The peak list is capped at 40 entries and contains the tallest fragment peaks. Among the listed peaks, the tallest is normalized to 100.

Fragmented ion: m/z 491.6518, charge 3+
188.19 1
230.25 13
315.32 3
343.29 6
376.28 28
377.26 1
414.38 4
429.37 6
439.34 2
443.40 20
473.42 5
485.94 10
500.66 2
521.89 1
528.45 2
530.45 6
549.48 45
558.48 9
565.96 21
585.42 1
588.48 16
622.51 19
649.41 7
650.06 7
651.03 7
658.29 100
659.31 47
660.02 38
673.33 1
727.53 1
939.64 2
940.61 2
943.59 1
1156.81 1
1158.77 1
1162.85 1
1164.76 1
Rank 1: (tmt)-LANK(tmt)PDK(tmt) (very high)
Modified residues: a TMT 6/10/11-plex tag on the N-terminus, a TMT 6/10/11-plex tag on K4 and a TMT 6/10/11-plex tag on K7; Elemental formula: C58[13C]12H120N13[15N]3O17; Backbone bonds with an ion: 5 of 6; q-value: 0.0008; Order not shown by the fragments: P5-D6
Peak identities: [(376.28, "y1+"), (588.48, "y3+"), (530.45, "y5++"), (565.96, "y6++"), (343.29, "b1+"), (414.38, "b2+"), (528.45, "b3+"), (443.40, "b4++"), (549.48, "b6++"), (315.32, "a1+"), (485.94, "parent-H2O+++"), (377.26, "y1+ isotope")]

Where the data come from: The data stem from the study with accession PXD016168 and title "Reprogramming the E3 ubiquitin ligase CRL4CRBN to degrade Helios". Derived from Homo sapiens. Sample details: run type: fraction series; strain: Jurkat; material: cells; health: T-cell acute lymphoblastic leukemia cell line; time: 4 hours; tmt channels: vehicle (DMSO) x3, ALV1 1 µM, ALV2 1 µM; fraction: 20. The digest was prepared with trypsin. Data were collected with CID fragmentation on Orbitrap Fusion Lumos. Fragment masses are of low resolution, good to about 0.5 m/z.